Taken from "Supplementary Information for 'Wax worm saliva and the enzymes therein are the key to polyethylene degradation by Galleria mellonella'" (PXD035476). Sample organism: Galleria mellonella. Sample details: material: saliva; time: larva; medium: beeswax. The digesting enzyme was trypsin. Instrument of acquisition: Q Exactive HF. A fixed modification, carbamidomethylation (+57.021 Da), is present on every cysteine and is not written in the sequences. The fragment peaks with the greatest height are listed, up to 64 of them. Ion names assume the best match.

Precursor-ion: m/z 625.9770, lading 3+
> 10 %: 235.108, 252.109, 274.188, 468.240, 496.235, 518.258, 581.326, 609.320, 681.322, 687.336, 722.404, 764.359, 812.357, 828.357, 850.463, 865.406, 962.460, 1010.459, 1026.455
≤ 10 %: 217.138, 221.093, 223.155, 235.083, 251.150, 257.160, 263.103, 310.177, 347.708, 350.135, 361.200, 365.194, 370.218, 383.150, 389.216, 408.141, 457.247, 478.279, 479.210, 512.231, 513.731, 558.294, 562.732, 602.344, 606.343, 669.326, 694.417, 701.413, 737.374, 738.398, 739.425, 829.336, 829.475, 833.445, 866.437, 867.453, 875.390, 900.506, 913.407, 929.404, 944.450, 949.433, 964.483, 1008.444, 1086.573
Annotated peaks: 217.138 is a2, 223.155 is int HI-CO, 251.150 is int HI, 252.109 is int NH, 257.160 is y2-NH3, 274.188 is y2, 365.194 is int NHI, 383.150 is int MNH, 389.216 is y3, 408.141 is int YED, 468.240 is a4, 478.279 is int NHIL, 479.210 is b4-NH3, 496.235 is b4, 513.731 is y8 2+, 518.258 is y4, 581.326 is a5, 609.320 is b5, 681.322 is y5, 722.404 is b6, 764.359 is y6-CH4SO, 828.357 is y6, 850.463 is b7, 865.406 is y7-CH4SO, 929.404 is y7, 962.460 is y8-CH4SO, 1008.444 is y8-H2O, 1026.455 is y8
ID: LMNHILQPTM[+15.9949]YEDVR 99%
Modifications: oxidation on M10 | Calculated mass: 1874.9019 Da | Mass error: +3.9 ppm | Backbone bonds with an ion: 10 of 14 | Organism: Galleria mellonella | Precursor neutral mass: 1874.909 Da